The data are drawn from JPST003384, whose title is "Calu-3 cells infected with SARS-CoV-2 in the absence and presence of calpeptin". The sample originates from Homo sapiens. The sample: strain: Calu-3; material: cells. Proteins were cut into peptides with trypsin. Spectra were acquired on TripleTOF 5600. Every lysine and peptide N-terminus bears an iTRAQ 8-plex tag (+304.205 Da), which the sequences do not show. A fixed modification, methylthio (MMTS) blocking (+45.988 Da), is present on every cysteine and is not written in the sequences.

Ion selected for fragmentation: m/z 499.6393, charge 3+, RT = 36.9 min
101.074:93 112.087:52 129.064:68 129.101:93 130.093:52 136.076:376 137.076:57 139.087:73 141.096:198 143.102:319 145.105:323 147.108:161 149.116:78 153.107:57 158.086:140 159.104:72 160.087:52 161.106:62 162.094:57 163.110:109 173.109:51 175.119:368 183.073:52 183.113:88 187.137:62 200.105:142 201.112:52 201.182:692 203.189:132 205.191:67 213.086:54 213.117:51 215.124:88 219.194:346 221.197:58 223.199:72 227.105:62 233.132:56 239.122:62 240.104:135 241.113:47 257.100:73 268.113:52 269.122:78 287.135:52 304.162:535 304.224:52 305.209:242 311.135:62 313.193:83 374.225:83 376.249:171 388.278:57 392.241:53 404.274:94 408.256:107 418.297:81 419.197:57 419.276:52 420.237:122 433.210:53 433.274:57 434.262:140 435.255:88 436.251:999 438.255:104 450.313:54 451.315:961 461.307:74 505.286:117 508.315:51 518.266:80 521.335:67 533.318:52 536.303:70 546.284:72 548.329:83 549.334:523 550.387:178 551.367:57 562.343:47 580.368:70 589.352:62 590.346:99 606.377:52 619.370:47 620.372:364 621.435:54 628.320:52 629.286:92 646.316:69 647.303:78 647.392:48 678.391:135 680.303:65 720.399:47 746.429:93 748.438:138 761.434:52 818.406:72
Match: MLAQQAVK, secure, 99%
Modified residues: only the fixed ones | Precursor error: -3.0 ppm | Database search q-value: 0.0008 | Source protein: Dolichyl-diphosphooligosaccharide--protein glycosyltransferase subunit 2 (RPN2, P04844) | Taxon: Homo sapiens | Neutral mass: 1495.896 Da | Residues whose order the peaks leave open: Q5-A6
Assigned peaks: tag ion 305.209; a1 408.256; b1 436.251; y1 451.315; a2 521.335; b2 549.334; y2 550.387; b3 620.372; b4 748.438